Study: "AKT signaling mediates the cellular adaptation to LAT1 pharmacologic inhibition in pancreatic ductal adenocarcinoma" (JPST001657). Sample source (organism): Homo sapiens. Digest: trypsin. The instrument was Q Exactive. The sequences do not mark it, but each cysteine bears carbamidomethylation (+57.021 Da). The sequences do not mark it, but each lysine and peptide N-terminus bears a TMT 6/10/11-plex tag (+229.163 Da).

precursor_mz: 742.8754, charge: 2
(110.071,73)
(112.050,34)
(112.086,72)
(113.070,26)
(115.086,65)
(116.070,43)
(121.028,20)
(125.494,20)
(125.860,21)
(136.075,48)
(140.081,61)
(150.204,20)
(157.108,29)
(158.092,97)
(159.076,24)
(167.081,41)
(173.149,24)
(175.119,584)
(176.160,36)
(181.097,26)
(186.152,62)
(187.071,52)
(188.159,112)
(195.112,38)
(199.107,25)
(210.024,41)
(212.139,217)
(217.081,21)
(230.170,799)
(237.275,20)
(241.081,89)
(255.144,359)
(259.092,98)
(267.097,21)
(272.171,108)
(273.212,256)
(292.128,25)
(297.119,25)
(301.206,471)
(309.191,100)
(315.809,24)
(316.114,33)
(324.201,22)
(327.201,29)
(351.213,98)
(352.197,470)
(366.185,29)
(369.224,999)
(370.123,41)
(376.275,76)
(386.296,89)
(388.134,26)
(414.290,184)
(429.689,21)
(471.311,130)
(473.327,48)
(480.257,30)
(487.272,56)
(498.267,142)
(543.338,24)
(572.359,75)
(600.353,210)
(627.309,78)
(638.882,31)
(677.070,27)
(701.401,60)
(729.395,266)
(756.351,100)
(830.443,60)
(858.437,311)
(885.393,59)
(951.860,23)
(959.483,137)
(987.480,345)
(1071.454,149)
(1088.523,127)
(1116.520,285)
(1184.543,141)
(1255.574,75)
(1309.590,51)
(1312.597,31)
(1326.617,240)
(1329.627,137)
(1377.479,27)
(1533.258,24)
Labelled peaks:
112.086 → imm(R-17)
157.108 → y1-18
158.092 → y1-17
159.076 → internal-GE-28
175.119 → y1
187.071 → internal-GE
195.112 → internal-PP
230.170 → intact tag
241.081 → internal-EE-18
255.144 → y2-17
259.092 → internal-EE
272.171 → y2
273.212 → a1
301.206 → b1
316.114 → internal-GEE
351.213 → y3-18
352.197 → y3-17
369.224 → y3
370.123 → internal-EEE-18
386.296 → a2
388.134 → internal-EEE
414.290 → b2
471.311 → b3
480.257 → y4-18
498.267 → y4
572.359 → a4
600.353 → b4
627.309 → y5
701.401 → a5
729.395 → b5
756.351 → y6
830.443 → a6
858.437 → b6
885.393 → y7
959.483 → a7
987.480 → b7
1071.454 → y9
1088.523 → a8
1116.520 → b8
1184.543 → y10
Sequence: ALGEEEEEPPR
Probability correct: 99%
Modifications: only the fixed ones
Elemental formula: C60[13C]4H102N15[15N]O24
Precursor error: +0.3 ppm
Intensity explained: 78%
Backbone bonds with an ion: 10 of 10
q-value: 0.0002
Protein: Zinc finger protein 428 (ZNF428, Q96B54)
Measured neutral mass: 1483.736 Da
Order not fixed by the main ion series: none